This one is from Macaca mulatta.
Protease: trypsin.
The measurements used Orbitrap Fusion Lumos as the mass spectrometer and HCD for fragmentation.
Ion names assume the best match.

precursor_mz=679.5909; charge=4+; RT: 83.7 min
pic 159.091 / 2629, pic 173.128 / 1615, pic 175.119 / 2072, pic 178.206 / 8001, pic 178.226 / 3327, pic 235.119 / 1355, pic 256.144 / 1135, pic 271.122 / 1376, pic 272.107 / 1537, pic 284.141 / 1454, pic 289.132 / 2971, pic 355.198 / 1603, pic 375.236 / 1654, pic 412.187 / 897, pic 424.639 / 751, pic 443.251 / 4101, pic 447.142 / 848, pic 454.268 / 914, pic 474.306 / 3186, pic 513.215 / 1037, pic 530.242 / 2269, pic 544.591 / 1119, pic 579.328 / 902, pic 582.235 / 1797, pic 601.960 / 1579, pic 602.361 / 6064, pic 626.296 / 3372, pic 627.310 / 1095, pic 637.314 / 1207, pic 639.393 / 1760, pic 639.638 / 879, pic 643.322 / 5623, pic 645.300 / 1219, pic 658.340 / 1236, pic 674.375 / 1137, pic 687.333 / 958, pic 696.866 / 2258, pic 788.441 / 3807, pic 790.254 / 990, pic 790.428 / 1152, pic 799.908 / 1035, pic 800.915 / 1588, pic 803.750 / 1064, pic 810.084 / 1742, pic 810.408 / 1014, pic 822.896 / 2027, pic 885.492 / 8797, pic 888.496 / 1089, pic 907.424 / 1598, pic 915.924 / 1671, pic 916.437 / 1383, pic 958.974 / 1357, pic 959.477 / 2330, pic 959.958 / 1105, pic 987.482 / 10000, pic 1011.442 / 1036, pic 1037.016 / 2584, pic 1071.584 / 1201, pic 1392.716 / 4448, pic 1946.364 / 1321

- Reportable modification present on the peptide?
  Yes, carbamidomethylation on C2 and carbamidomethylation on C10.

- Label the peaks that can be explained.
  175.12 (y1 +R), 375.24 (y3 +SL), 474.31 (y4 +V), 602.36 (y5 +Q), 788.44 (y6 +W), 885.49 (y7 +P), 443.25 (y7++), 1071.58 (y8 +W), 1392.72 (y11 +PHS), 696.87 (y11++), 800.92 (y13++ +AH), 958.97 (y16++ +GC(cam)V), 639.64 (y16+++), 987.48 (y17++ +G), 1037.02 (y18++ +V), 289.13 (b2 +KC(cam)), 530.24 (b5 +PGS), 643.32 (b6 +I), 822.90 (b16++), 915.92 (b17++ +W), 271.12 (b2-H2O), 272.11 (b2-NH3), 513.22 (b5-NH3), 626.30 (b6-NH3), 907.42 (b17-NH3++), 235.12 (HP internal), 256.14 (WP-CO internal), 284.14 (WP internal), 355.20 (PGSI internal), 454.27 (PGSIV internal), 159.09 (imm W), 959.48 (y16++ 13C)

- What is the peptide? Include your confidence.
  1) KC(cam)PGSIVGGC(cam)VAHPHSWPWQVSLR - 99%

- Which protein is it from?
  Apolipoprotein(a) (LPA, P14417), residues 1186 to 1209.

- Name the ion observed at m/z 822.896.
  Identity of m/z 822.896: b16++ - the first 16 residues (KCPGSIVGGCVAHPHS), charge 2+.

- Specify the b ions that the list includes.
  b2, b5, b6, b16 and b17.

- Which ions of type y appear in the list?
  y1, y3, y4, y5, y6, y7, y8, y11, y13, y16, y17 and y18.